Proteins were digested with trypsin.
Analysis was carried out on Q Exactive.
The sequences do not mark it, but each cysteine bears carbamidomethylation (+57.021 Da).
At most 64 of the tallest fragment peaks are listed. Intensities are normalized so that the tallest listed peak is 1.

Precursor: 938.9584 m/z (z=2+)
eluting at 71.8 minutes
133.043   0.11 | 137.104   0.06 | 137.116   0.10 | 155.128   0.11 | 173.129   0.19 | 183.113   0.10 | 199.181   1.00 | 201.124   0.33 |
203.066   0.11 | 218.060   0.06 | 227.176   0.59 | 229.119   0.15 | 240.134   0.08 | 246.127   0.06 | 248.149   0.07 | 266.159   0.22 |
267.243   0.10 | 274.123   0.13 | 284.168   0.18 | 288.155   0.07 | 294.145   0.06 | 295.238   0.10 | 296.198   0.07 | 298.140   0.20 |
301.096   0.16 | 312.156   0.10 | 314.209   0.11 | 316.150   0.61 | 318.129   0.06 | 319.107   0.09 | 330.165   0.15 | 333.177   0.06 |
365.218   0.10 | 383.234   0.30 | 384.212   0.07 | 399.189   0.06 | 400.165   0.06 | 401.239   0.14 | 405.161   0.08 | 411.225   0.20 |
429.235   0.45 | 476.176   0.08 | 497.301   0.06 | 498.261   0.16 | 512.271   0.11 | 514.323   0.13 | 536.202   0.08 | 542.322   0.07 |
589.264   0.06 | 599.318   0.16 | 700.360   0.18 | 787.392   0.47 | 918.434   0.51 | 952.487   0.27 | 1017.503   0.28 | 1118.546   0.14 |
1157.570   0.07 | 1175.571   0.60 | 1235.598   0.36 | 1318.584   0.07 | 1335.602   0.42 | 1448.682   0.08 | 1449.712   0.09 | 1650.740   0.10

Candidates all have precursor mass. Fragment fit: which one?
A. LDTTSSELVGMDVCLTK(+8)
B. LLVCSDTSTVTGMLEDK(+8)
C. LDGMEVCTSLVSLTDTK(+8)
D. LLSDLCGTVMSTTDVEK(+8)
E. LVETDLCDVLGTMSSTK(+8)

D
Count the b and y ions that match: 3 for A, 5 for B, 2 for C, 18 for D and 1 for E.

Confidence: 99%
Peak assignments: 133.043 C(cam) immonium; 137.116 y1-H2O; 155.128 y1; 173.129 internal LS-CO; 183.113 internal LS-H2O; 199.181 a2; 201.124 internal LS; 203.066 internal SD; 218.060 internal CG; 227.176 b2; 229.119 internal DL; 246.127 internal LC-CO; 266.159 y2-H2O; 274.123 internal LC; 284.168 y2; 296.198 b3-H2O; 298.140 internal LSD-H2O; 301.096 internal CGT-H2O; 314.209 b3; 316.150 internal LSD; 318.129 internal TTD; 319.107 internal CGT; 383.234 y3; 401.239 a4; 405.161 internal STTD; 411.225 b4-H2O; 429.235 b4; 498.261 y4; 514.323 a5; 542.322 b5; 599.318 y5; 700.360 y6; 787.392 y7; 918.434 y8; 1017.503 y9; 1118.546 y10; 1157.570 y11-H2O; 1175.571 y11; 1318.584 y12-NH3; 1335.602 y12; 1448.682 y13; 1650.740 y15